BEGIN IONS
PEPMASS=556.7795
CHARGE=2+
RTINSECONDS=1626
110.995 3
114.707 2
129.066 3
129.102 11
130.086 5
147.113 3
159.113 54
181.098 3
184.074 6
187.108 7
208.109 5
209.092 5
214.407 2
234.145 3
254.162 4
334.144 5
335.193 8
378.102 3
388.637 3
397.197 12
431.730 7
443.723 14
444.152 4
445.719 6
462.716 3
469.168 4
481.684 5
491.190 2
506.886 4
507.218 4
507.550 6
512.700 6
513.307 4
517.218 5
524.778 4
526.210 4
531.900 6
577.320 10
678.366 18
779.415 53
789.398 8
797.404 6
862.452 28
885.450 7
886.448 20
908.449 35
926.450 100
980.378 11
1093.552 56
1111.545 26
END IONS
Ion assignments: y1 (147.113); y2 (234.145); y3 (335.193); y5 (577.320); y6 (678.366); y7 (779.415); y8 (926.450); b2 (187.108); b3 (334.144); y1-H2O (129.102); y1-NH3 (130.086); y8-CH4SO (862.452); a2 (159.113); precursor-CH4SO++ (524.778)
Matches: {"SVM[Oxidation]TTEITSK": "almost certain, 99%"}
Modified residues: oxidation on M3
Matched intensity: 51%
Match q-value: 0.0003
Protein's organism: Homo sapiens
Observed mass: 1111.544 Da
Residues whose order the peaks leave open: S1-V2, E6-I7

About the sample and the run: Organism of origin: Homo sapiens. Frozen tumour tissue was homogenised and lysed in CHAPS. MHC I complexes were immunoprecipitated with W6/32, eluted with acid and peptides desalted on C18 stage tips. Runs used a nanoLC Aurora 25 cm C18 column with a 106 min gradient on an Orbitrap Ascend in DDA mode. Experimental condition: material: primary tumor tissue (colon); clinical group: gastrointestinal stromal tumor; extract: HLA class I peptides (W6/32 immunoprecipitation). No protease was added before measurement. These spectra were measured on Orbitrap Ascend.